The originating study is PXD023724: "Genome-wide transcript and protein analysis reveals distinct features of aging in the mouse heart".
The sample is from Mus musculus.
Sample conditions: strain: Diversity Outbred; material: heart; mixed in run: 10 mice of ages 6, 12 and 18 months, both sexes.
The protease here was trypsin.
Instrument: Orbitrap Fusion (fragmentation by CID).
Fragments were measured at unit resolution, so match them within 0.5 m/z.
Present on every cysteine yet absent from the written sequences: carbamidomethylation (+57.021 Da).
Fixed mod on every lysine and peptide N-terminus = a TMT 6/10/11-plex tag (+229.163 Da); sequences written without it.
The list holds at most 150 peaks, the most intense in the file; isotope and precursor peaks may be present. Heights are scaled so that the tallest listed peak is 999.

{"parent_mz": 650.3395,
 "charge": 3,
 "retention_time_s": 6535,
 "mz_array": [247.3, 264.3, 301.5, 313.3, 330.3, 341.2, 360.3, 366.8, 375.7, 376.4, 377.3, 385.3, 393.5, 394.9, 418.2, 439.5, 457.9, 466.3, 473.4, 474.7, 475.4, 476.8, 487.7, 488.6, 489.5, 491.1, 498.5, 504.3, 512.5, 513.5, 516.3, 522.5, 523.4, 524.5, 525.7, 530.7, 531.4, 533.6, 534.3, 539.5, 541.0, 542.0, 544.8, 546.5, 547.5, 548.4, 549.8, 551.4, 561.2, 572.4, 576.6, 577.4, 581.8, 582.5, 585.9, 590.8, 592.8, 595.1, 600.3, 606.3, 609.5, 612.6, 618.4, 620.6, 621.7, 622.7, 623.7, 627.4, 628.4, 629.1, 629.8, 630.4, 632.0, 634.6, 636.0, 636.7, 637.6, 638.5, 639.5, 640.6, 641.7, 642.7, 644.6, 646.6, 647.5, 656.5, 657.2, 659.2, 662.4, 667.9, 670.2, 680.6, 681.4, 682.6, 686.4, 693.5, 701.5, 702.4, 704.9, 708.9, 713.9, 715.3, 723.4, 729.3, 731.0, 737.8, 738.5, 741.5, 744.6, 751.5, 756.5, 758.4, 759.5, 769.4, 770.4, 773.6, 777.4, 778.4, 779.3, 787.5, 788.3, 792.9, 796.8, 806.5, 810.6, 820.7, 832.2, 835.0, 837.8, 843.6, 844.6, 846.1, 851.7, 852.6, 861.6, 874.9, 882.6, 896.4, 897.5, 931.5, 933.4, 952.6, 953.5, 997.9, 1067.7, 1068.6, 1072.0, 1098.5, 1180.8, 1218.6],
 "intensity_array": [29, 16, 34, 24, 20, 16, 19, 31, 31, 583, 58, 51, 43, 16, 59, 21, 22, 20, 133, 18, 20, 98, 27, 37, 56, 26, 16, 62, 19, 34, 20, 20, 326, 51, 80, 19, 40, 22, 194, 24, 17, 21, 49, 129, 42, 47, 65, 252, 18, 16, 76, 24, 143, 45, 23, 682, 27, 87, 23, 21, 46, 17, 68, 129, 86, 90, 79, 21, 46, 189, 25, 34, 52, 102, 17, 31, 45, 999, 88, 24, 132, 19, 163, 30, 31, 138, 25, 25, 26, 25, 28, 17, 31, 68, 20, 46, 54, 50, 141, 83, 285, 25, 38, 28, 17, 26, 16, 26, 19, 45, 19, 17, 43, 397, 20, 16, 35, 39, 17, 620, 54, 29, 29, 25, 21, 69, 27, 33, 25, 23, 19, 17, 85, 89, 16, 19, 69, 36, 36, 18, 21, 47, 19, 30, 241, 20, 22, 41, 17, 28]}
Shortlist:
- YSAVSNTDLMDFK	99%
Calculated monoisotopic mass: 1948.0018 Da; Explained intensity: 55%; Backbone bonds with an ion: 8 of 12; Source protein: Natriuretic peptides A (Nppa, P05125); Residues: 28-40; Species: Mus musculus; Precursor neutral mass: 1947.997 Da; Peptide ends: one end was not made by the enzyme
Peak annotations: [(376.4, "y1"), (523.4, "y2"), (638.5, "y3"), (769.4, "y4"), (882.6, "y5"), (551.4, "b3"), (851.7, "b6"), (952.6, "b7"), (476.8, "b7(2+)"), (1067.7, "b8"), (534.3, "b8(2+)"), (590.8, "b9(2+)"), (656.5, "b10(2+)"), (713.9, "b11(2+)"), (787.5, "b12(2+)"), (751.5, "y4-H2O"), (581.8, "b9-H2O(2+)"), (704.9, "b11-H2O(2+)"), (644.6, "parent-H2O(3+)"), (377.3, "y1 iso1"), (524.5, "y2 iso1"), (639.5, "y3 iso1"), (770.4, "y4 iso1"), (953.5, "b7 iso1"), (1068.6, "b8 iso1")]